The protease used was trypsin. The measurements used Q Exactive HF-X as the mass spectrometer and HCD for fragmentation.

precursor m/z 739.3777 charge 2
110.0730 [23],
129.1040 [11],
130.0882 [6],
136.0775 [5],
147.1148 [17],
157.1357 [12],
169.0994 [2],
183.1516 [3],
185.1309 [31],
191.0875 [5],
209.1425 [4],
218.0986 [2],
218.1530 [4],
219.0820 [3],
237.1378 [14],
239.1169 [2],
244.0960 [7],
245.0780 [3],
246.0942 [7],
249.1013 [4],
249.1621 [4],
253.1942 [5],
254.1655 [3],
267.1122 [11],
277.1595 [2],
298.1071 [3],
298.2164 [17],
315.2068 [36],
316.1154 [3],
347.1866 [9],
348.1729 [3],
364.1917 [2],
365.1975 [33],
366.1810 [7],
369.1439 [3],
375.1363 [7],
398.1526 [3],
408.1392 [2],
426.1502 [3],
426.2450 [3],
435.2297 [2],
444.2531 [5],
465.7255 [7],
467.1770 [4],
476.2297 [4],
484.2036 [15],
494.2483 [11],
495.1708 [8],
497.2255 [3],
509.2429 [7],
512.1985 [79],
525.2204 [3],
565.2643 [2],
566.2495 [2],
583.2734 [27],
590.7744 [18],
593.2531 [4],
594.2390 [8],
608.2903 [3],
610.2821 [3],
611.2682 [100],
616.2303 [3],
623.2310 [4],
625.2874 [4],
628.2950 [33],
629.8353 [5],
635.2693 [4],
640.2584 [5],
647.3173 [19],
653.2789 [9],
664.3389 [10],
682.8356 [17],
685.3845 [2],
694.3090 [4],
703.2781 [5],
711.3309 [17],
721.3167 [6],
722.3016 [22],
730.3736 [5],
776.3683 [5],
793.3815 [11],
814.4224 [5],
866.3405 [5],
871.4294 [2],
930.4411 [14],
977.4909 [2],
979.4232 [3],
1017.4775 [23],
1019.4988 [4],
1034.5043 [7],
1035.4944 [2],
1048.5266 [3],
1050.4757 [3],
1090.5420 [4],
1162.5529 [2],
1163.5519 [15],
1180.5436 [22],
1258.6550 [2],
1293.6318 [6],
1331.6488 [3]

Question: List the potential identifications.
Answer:
1. IAIYSHEGYEPAK - 0.99

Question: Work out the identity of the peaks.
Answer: y1 at 147.1148, y2 at 218.1530, y3 at 315.2068, y4 at 444.2531, y6 at 664.3389, y7 at 793.3815, y8 at 930.4411, y8(2+) at 465.7255, y9 at 1017.4775, y9(2+) at 509.2429, y10 at 1180.5436, y10(2+) at 590.7744, y11 at 1293.6318, y11(2+) at 647.3173, y12(2+) at 682.8356, b2 at 185.1309, b3 at 298.2164, b7 at 814.4224, b9 at 1034.5043, b10 at 1163.5519, b12 at 1331.6488, y1-18 at 129.1040, y1-17 at 130.0882, y4-18 at 426.2450, a2 at 157.1357, precursor-18(2+) at 730.3736, internal IYS at 364.1917, internal AIYS at 435.2297, immonium H at 110.0730, immonium Y at 136.0775